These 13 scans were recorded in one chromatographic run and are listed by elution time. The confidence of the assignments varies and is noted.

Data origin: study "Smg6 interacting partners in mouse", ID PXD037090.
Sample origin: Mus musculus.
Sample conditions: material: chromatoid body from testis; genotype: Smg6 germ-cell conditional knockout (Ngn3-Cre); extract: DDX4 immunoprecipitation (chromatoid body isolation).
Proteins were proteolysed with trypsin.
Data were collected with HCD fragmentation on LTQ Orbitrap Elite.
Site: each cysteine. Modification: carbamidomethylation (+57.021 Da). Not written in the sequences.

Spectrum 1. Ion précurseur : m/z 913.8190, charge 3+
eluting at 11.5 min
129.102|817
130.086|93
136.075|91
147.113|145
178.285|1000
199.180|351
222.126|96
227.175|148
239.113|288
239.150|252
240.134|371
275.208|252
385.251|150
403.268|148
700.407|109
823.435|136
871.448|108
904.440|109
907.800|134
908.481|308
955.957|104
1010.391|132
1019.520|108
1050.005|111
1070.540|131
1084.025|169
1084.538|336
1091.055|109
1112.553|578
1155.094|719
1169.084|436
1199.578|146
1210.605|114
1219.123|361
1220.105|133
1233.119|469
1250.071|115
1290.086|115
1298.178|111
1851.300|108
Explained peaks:
147.113,y1 +K
275.208,y2 +K
403.268,y3 +Q
227.175,b2 +LI
823.435,b15++
1019.520,b19++
1112.553,b21++ +EG
1169.084,b22++ +I
1233.119,b23++ +Q
129.102,y1-H2O
130.086,y1-NH3
199.180,a2
136.075,imm(Y)
Likeliest peptide: LIAEGTAPRRPQPEEGATYEGIQKK
Estimated confidence: fairly confident, 90%
Mass error: +0.0 ppm
Bonds covered: 7 of 24

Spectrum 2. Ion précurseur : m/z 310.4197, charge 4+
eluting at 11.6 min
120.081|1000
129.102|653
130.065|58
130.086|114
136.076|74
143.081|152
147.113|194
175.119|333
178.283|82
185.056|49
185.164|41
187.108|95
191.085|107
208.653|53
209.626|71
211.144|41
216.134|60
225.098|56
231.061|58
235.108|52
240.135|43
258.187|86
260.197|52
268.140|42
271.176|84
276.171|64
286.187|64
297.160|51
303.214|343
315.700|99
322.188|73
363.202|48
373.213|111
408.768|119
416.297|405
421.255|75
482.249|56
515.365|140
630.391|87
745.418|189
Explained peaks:
175.119,y1 +R
303.214,y2 +K
416.297,y3 +I
208.653,y3++
515.365,y4 +V
258.187,y4++
630.391,y5 +D
315.700,y5++
745.418,y6 +D
373.213,y6++
482.249,y8++ +SM
276.171,b2 +FK
363.202,b3 +S
286.187,y2-NH3
216.134,int(KS)
231.061,int(DD)
120.081,imm(F)
Likeliest peptide: FKSMDDVIKR
Estimated confidence: confident, 99%
Mass error: +0.6 ppm
Bonds covered: 8 of 9

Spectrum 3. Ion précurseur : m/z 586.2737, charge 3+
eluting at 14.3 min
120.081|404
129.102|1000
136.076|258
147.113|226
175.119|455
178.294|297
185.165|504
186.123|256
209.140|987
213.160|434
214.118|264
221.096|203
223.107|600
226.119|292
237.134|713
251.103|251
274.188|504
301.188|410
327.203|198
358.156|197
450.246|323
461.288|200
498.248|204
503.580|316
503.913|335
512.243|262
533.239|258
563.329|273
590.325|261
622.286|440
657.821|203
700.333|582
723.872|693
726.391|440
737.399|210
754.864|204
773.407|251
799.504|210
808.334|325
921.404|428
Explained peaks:
221.096,y2 +MA
358.156,y3 +H
237.134,b2 +HV
450.246,b4 +NV
563.329,b5 +L
726.391,b6 +Y
512.243,b8++ +HC
622.286,b10++ +YG
700.333,b12++ +VG
209.140,a2
214.118,int(GVG)
327.203,int(NVL)
136.076,imm(Y)
Likeliest peptide: HVNVLYHCYGVGHMA
Estimated confidence: confident, 99%
Mass error: +1.1 ppm
Bonds covered: 8 of 14

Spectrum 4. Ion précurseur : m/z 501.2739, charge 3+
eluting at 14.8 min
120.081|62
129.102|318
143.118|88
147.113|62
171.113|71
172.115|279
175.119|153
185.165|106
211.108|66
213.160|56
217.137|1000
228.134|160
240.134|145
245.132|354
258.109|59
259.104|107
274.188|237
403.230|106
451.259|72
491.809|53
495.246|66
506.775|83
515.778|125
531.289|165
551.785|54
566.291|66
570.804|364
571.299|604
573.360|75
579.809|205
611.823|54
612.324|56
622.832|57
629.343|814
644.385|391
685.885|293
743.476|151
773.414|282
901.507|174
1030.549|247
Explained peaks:
175.119,y1 +R
274.188,y2 +V
403.230,y3 +E
531.289,y4 +Q
773.414,y6 +EL
901.507,y7 +K
451.259,y7++
1030.549,y8 +E
515.778,y8++
579.809,y9++ +Q
629.343,y10++ +V
685.885,y11++ +L
245.132,b2 +ML
506.775,y8-H2O++
570.804,y9-H2O++
571.299,y9-NH3++
217.137,a2
185.165,int(LV-CO)
213.160,int(LV)
228.134,int(VQ)
258.109,int(QE)
Likeliest peptide: MLVQEKELQEVR
Estimated confidence: confident, 99%
Mass error: +1.9 ppm
Bonds covered: 10 of 11

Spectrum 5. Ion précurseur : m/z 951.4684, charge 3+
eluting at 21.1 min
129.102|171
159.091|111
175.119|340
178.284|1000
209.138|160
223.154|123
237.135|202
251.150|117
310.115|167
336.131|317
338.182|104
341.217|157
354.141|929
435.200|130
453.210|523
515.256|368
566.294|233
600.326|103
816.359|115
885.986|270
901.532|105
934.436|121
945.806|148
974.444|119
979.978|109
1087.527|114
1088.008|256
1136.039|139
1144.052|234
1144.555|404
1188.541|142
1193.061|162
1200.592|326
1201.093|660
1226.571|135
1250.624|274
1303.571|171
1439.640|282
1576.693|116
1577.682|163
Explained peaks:
175.119,y1 +R
515.256,y4 +QPD
816.359,y6 +WD
1439.640,y11
1576.693,y12 +H
1087.527,y17++
1144.052,y18++ +I
1200.592,y19++ +I
354.141,b3 +DTH
453.210,b4 +V
566.294,b5 +I
336.131,b3-H2O
435.200,b4-H2O
209.138,int(HV-CO)
223.154,int(LH-CO)
237.135,int(HV)
251.150,int(LH)
338.182,int(THV)
341.217,int(IIN)
159.091,imm(W)
1144.555,y18++ isotope
1201.093,y19++ isotope
Likeliest peptide: DTHVIINLWALHHDKNEWDQPDR
Estimated confidence: fairly confident, 90%
Mass error: +1.5 ppm
Bonds covered: 9 of 22

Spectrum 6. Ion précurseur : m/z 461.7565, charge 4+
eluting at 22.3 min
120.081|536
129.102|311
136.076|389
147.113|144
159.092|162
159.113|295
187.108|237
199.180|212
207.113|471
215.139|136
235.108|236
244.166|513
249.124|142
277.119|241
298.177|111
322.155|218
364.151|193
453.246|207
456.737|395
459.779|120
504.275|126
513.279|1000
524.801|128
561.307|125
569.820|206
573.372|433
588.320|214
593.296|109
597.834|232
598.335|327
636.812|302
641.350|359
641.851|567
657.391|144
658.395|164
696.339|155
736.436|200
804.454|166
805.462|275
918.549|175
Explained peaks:
147.113,y1 +K
456.737,y7++
513.279,y8++ +L
569.820,y9++ +I
129.102,y1-H2O
504.275,y8-H2O++
561.307,y9-NH3++
298.177,b3-H2O
136.076,imm(Y)
Likeliest peptide: TTLLNYILTEQHNRK
Estimated confidence: fairly confident, 90%
Mass error: +0.9 ppm
Bonds covered: 4 of 14

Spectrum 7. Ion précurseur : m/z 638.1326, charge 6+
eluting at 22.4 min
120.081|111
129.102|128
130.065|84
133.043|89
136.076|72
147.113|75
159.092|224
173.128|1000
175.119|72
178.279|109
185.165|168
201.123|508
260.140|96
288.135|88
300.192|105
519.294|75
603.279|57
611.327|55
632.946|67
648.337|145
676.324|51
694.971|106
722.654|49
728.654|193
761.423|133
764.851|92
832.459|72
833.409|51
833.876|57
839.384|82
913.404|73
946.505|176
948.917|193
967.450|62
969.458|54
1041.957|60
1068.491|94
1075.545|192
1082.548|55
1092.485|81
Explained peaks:
175.119,y1 +R
676.324,y5
839.384,y6 +Y
967.450,y7 +Q
1068.491,y8 +T
603.279,y9++ +H
764.851,y11++ +HW
913.404,y13++ +CH
948.917,y14++ +A
632.946,y14+++
1041.957,y15++ +W
694.971,y15+++
1092.485,y16++ +T
728.654,y16+++
201.123,b2 +SL
300.192,b3 +V
173.128,a2
260.140,int(TW-CO)
288.135,int(TW)
133.043,imm(C(cam))
136.076,imm(Y)
159.092,imm(W)
Likeliest peptide: SLVLQRPQTWGDCVTWACHHWHTQYCNNIR
Estimated confidence: fairly confident, 90%
Mass error: +1.4 ppm
Bonds covered: 13 of 29

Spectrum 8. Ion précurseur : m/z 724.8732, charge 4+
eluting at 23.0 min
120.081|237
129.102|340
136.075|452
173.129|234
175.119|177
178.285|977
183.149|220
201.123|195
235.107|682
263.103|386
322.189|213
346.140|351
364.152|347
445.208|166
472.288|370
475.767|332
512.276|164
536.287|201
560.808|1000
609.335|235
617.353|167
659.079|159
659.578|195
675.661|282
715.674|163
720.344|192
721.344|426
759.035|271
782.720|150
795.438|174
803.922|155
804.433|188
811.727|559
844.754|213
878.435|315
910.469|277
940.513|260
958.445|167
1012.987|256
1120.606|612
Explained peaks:
175.119,y1 +R
472.288,y4 +PLS
609.335,y5 +H
795.438,y7 +SV
910.469,y8 +D
512.276,y9++ +I
1120.606,y10 +P
560.808,y10++
617.353,y11++ +I
940.513,b8
136.075,imm(Y)
Likeliest peptide: KAHVLYIDYGNEEMIPIDSVHPLSR
Estimated confidence: fairly confident, 90%
Mass error: +1.6 ppm
Bonds covered: 9 of 24

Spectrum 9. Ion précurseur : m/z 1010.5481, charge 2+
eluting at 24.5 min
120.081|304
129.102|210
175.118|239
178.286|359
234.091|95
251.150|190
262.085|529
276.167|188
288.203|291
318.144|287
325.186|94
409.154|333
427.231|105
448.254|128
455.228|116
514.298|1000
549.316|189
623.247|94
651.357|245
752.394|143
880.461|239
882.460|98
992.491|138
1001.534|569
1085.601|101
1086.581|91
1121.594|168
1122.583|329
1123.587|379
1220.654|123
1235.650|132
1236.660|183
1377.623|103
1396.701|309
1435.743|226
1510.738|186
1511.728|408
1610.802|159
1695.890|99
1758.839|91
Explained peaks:
175.118,y1 +R
549.316,y4 +FLN
1121.594,y9
1220.654,y10 +V
1435.743,y12 +SQ
1695.890,y14 +FI
325.186,b3 +QPV
455.228,b4-NH3
882.460,b8-NH3
1001.534,p-H2O++
120.081,imm(F)
Likeliest peptide: QPVFISQVVTEKDFLNR
Estimated confidence: fairly confident, 90%
Mass error: +1.3 ppm
Bonds covered: 6 of 16
Further peaks fit a co-eluting peptide: TCFVDCLIEQTHPEIR (2+, m/z 1009.48): b2 262.085, y2 288.203, b3 409.154, y4 514.298, b5 623.247, y5 651.357, y7 880.461, y9 1122.583, y12 1510.738

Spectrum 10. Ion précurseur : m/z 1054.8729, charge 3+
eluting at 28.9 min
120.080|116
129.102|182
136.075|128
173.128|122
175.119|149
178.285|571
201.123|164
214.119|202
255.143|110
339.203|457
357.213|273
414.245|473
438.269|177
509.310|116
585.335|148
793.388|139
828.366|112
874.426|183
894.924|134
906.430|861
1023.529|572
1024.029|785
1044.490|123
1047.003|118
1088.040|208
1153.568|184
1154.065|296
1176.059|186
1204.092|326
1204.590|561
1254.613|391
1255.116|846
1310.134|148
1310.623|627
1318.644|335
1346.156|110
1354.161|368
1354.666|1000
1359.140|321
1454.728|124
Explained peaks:
175.119,y1 +R
414.245,y4 +AAP
793.388,y14++
1023.529,y18++
1088.040,y19++ +E
1153.568,y20++ +M
1254.613,y22++ +TT
1318.644,y23++ +Q
1354.161,y24++ +A
357.213,b4
1204.092,b22++
255.143,y2-NH3
1310.134,y23-NH3++
339.203,b4-H2O
438.269,b5-H2O
509.310,b6-H2O
129.102,a2
1024.029,y18++ isotope
1154.065,y20++ isotope
1204.590,b22++ isotope
1255.116,y22++ isotope
1354.666,y24++ isotope
Likeliest peptide: VGVTVAQTTMEPHLLEACVRDVLNDAAPR
Estimated confidence: fairly confident, 90%
Mass error: +0.2 ppm
Bonds covered: 11 of 28

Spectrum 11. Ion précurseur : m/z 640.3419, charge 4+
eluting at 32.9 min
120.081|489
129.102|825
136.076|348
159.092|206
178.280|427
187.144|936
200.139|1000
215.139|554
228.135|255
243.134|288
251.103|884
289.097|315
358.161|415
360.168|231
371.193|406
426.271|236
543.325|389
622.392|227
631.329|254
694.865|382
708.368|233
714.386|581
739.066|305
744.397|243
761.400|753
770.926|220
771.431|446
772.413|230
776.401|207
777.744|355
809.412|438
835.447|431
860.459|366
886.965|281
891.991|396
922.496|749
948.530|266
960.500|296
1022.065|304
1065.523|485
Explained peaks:
360.168,y3 +HGF
714.386,y13++
770.926,y14++ +I
835.447,y15++ +E
891.991,y16++ +I
948.530,y17++ +L
1022.065,y18++ +F
777.744,y20+++ +CQ
228.135,b2 +NI
200.139,a2
120.081,imm(F)
Likeliest peptide: NICQFLIEIGLAKDDQLKVHGF
Estimated confidence: fairly confident, 90%
Mass error: +0.9 ppm
Bonds covered: 8 of 21

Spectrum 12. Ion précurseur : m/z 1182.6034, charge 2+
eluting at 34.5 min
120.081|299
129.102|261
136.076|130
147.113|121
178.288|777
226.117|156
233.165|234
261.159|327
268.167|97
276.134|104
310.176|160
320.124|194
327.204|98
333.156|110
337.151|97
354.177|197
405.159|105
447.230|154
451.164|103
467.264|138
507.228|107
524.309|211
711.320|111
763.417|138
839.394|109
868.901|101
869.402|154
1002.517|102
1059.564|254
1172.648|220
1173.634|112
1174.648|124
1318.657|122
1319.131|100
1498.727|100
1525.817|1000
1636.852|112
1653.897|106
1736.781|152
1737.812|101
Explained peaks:
147.113,y1 +K
310.176,y2 +Y
524.309,y4 +TL
1059.564,y9
1172.648,y10 +L
1525.817,y13 +PQQ
763.417,y13++
1653.897,y14 +Q
261.159,b2 +FL
507.228,b4 +MD
711.320,b6 +GF
129.102,y1-H2O
1636.852,y14-NH3
233.165,a2
226.117,int(QP)
276.134,int(FQ)
320.124,int(DGF)
333.156,int(GFQ)
354.177,int(QPQ)
451.164,int(MDGF)
467.264,int(PQQL)
120.081,imm(F)
136.076,imm(Y)
Likeliest peptide: FLMDGFQPQQLSTYALTLYK
Estimated confidence: fairly confident, 90%
Mass error: +2.2 ppm
Bonds covered: 9 of 19

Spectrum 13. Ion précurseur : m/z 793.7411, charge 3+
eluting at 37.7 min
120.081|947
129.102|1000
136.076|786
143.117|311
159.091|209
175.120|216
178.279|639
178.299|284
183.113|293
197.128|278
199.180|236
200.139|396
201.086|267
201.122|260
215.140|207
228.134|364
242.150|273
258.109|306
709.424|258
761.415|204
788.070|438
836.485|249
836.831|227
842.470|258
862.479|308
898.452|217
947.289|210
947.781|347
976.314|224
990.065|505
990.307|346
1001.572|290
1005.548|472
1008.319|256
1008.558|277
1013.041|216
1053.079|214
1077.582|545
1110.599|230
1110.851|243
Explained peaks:
175.120,y1 +R
898.452,y15++
228.134,b2 +QV
200.139,a2
788.070,p-NH3+++
120.081,imm(F)
Likeliest peptide: QVEAGVFVTMEMVKDALDQLR
Estimated confidence: tentative, 50%
Other contenders: VDPRGKPCETVFQRLSYNGR (doubtful, 5%)
More than one sequence is compatible with the scan.